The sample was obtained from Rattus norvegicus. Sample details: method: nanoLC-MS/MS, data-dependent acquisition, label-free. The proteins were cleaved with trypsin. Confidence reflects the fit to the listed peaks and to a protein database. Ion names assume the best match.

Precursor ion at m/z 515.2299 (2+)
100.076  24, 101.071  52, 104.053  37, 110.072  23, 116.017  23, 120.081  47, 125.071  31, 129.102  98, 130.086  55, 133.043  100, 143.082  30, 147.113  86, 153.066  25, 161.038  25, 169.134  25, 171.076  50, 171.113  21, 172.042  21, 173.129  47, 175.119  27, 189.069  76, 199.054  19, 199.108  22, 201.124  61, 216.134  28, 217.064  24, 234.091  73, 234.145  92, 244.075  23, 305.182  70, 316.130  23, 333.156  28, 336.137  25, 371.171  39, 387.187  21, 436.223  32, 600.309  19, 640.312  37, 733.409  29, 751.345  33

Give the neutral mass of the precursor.
A neutral mass of 1028.445 Da follows from (m/z − 1.00728) × 2.

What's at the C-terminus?
Lysine, i.e. K.

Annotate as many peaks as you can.
147.113 → y1
234.145 → y2
305.182 → y3
436.223 → y4
640.312 → y6
129.102 → y1-H2O
130.086 → y1-NH3
216.134 → y2-H2O
751.345 → y7-NH3
244.075 → b2-H2O
133.043 → a1
234.091 → a2
333.156 → internal-QGF
336.137 → internal-GFM
101.071 → imm(Q)
104.053 → imm(M)
120.081 → imm(F)

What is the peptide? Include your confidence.
C(cam)TQGFMASK
Match probability: 99%

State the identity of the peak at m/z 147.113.
The signal at m/z 147.113 is annotated y1: the last residue (K), charge 1+.

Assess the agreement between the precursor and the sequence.
From the calculated m/z, 515.2282, an error of +3.2 ppm follows.

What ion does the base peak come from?
That's a1 at m/z 133.043, in other words the first residue (C), charge 1+, minus CO.

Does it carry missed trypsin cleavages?
Zero missed sites.